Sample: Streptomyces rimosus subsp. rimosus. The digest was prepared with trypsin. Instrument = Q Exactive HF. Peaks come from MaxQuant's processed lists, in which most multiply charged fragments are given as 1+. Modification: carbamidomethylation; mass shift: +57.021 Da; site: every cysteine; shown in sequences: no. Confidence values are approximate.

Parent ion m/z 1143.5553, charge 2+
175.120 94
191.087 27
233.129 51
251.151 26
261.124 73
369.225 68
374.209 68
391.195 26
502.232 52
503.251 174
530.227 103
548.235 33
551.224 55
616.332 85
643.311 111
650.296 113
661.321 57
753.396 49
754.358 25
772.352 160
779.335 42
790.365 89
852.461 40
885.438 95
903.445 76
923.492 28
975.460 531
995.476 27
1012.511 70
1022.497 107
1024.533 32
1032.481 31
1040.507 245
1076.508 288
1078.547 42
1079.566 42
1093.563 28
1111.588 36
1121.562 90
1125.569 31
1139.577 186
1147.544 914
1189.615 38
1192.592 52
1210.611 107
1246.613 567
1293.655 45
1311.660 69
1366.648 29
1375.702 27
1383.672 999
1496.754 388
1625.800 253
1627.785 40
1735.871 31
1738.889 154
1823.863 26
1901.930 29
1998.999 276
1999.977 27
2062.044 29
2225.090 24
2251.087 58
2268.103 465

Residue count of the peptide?
20 residues.

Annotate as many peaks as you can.
175.120  y1+ +R
391.195  y3+ +SE
551.224  y4+ +C
650.296  y5+ +V
779.335  y6+ +E
975.460  y8+ +PV
1076.508  y9+ +T
1147.544  y10+ +A
1246.613  y11+ +V
1383.672  y12+ +H
1496.754  y13+ +I
1625.800  y14+ +E
1738.889  y15+ +L
1998.999  y17+ +PY
548.235  b5+
661.321  b6+ +L
790.365  b7+ +E
903.445  b8+ +I
1040.507  b9+ +H
1139.577  b10+ +V
1210.611  b11+ +A
1311.660  b12+ +T
1366.648  y12-NH3+
530.227  b5-H2O+
643.311  b6-H2O+
772.352  b7-H2O+
885.438  b8-H2O+
1022.497  b9-H2O+
1121.562  b10-H2O+
1192.592  b11-H2O+
1293.655  b12-H2O+
1012.511  a9+
1111.588  a10+
233.129  PY-CO internal
251.151  IH internal
261.124  PY internal
374.209  PYL internal
503.251  PYLE internal
616.332  PYLEI internal
753.396  PYLEIH internal

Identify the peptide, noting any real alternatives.
1. EGTPYLEIHVATPVEVCSER | confident, 99%

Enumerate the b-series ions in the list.
b5, b6, b7, b8, b9, b10, b11 and b12.

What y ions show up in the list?
y1, y3, y4, y5, y6, y8, y9, y10, y11, y12, y13, y14, y15 and y17.

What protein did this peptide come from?
Adenylyl-sulfate kinase (sat/cysC, A0ABY3YXN9), residues 124 to 143.

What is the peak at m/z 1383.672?
At m/z 1383.672: y12+, corresponding to the last 12 residues (HVATPVEVCSER), charge 1+.